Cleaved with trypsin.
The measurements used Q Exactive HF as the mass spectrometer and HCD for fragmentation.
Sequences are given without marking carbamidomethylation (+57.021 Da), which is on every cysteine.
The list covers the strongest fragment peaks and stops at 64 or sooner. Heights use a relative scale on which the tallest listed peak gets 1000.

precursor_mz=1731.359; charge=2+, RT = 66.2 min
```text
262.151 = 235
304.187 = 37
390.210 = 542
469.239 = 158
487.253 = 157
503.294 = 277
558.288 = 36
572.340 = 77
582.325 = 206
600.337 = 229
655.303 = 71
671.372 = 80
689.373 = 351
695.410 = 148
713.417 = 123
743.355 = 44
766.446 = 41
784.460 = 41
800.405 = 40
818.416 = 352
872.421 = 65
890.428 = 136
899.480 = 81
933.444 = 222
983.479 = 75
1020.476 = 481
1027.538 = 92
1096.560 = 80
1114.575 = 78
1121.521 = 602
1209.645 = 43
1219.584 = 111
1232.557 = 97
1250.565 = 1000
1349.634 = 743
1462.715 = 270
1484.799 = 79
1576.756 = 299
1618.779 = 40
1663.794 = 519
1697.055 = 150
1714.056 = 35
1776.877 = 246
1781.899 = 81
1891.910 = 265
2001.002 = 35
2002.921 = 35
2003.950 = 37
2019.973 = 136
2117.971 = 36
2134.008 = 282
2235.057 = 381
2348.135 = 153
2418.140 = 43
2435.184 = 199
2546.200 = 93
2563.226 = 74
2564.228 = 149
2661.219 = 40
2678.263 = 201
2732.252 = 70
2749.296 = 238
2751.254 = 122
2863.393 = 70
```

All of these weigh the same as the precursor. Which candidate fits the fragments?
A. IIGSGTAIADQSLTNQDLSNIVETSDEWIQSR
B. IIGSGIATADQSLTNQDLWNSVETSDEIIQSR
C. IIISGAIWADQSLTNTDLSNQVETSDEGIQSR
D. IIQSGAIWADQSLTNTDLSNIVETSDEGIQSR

Option A, IIGSGTAIADQSLTNQDLSNIVETSDEWIQSR. Totals of matched b and y ions: 29 for A, 19 for B, 4 for C and 5 for D.

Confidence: very strong, 99%
Peak labels: [(262.151, "y2"), (390.210, "y3"), (503.294, "y4"), (572.340, "a7"), (582.325, "b7-H2O"), (600.337, "b7"), (689.373, "y5"), (695.410, "b8-H2O"), (713.417, "b8"), (766.446, "b9-H2O"), (784.460, "b9"), (800.405, "y6-H2O"), (818.416, "y6"), (899.480, "b10"), (933.444, "y7"), (1020.476, "y8"), (1027.538, "b11"), (1096.560, "b12-H2O"), (1114.575, "b12"), (1121.521, "y9"), (1209.645, "b13-H2O"), (1232.557, "y10-H2O"), (1250.565, "y10"), (1349.634, "y11"), (1462.715, "y12"), (1576.756, "y13"), (1663.794, "y14"), (1776.877, "y15"), (1781.899, "b18-NH3"), (1891.910, "y16"), (2002.921, "y17-NH3"), (2019.973, "y17"), (2134.008, "y18"), (2235.057, "y19"), (2348.135, "y20"), (2418.140, "y21-NH3"), (2435.184, "y21"), (2546.200, "y22-NH3"), (2563.226, "y22"), (2564.228, "y22 isotope"), (2661.219, "y23-NH3"), (2678.263, "y23"), (2732.252, "y24-NH3"), (2749.296, "y24")]